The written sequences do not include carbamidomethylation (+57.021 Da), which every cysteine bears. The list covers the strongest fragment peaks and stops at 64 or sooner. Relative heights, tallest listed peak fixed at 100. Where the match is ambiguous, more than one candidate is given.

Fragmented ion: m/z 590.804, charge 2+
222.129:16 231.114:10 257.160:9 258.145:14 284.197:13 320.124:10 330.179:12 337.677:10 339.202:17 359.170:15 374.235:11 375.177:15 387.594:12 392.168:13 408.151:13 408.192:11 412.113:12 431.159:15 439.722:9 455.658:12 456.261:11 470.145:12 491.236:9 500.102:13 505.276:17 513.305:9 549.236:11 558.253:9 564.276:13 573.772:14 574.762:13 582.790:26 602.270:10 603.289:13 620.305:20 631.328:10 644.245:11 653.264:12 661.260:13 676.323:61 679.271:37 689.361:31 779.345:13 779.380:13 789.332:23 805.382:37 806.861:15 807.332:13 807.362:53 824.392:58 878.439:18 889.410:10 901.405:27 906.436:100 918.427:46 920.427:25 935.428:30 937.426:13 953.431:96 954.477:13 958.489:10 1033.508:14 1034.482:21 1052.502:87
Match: KVEGFDMVQK
Assignment confidence: 0.99
Mods: none
Molecular formula: C52H85N13O16S
Measured neutral mass: 1179.593 Da
Residues the ladder does not order: G4-F5
Marked peaks:
231.114 → int(MV)
257.160 → y2-H2O
258.145 → y2-NH3
320.124 → int(GFD)
339.202 → b3-H2O
359.170 → int(MVQ)
374.235 → y3
375.177 → y6-H2O^2
505.276 → y4
620.305 → y5
676.323 → b6
807.362 → b7
824.392 → y7
878.439 → a8
889.410 → b8-NH3
906.436 → b8
935.428 → y8-H2O
953.431 → y8
1034.482 → b9
1052.502 → y9

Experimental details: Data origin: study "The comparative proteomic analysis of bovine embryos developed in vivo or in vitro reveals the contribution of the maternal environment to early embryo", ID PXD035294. Derived from Bos taurus. The study compares the proteome of bovine embryos developed in vivo (recovered from superovulated, inseminated donors) with embryos produced in vitro, to assess the maternal contribution to early development. Pools of 4 grade-1 embryos at five stages (4-6 cell, 8-12 cell, morula, compact morula, blastocyst) were analysed by label-free quantitative nanoLC-MS/MS, with 3-4 pools per origin and stage. Protease: trypsin. Acquisition instrument: timsTOF.